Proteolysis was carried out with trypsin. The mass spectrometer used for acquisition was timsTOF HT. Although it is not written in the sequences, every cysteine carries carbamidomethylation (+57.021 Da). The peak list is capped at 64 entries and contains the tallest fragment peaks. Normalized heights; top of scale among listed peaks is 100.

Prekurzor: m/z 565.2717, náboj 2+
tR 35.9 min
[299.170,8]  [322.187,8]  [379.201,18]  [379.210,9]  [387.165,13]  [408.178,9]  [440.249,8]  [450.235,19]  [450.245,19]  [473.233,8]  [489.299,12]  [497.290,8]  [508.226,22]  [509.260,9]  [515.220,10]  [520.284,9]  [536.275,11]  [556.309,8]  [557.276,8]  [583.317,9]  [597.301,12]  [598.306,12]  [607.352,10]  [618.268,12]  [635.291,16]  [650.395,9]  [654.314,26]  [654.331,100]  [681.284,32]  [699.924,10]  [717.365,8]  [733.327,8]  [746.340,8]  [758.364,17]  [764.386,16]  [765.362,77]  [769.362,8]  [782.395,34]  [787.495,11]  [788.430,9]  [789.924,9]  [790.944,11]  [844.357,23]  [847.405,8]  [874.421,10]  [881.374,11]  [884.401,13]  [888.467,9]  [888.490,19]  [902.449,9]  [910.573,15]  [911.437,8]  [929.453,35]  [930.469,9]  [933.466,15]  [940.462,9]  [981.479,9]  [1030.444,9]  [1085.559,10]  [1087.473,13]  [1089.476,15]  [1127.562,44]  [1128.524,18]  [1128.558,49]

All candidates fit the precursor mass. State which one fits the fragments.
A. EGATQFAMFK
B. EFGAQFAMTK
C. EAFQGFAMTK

Result: C, EAFQGFAMTK. The number of matched b and y ions is 0 for A, 3 for B and 6 for C.

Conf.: secure, 99%
Assignments:
  379.201 y3
  450.235 y4
  597.301 y5
  654.331 y6
  782.395 y7
  929.453 y8
  764.386 y7-H2O
  765.362 y7-NH3
  911.437 y8-H2O
  515.220 b5-H2O
  733.327 b7-H2O